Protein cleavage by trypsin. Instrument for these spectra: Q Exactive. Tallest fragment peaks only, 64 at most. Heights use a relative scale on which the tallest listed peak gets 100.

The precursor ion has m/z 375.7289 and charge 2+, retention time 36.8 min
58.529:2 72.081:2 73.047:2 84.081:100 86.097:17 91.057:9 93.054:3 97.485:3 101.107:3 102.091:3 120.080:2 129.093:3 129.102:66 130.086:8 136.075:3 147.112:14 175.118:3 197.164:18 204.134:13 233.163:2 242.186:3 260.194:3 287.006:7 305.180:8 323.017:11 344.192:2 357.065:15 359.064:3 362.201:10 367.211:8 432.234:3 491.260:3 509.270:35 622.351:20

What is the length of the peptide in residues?
7 residues.

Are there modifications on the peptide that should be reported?
None to report.

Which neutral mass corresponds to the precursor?
749.443 Da, which is the difference m/z − 1.00728 multiplied by 2.

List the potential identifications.
KIFGTGK
P(correct): 99%

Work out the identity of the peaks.
imm. K-NH3 84.081 | y1-H2O 129.102 | y5 509.270 | y6 622.351 | imm. L/I 86.097 | y1 147.112 | y2 204.134 | y4 362.201 | precursor-NH3^2 367.211 | y1-NH3 130.086 | y3 305.180 | y5-H2O 491.260 | b2 242.186 | a1 101.107 | y4-H2O 344.192 | imm. F 120.080

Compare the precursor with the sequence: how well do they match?
From the calculated m/z, 375.7291, an error of -0.4 ppm follows.

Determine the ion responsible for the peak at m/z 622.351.
mz=622.351; ion=y6; description=the last 6 residues (IFGTGK), charge 1+

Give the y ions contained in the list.
y1, y2, y3, y4, y5 and y6.

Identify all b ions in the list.
b2.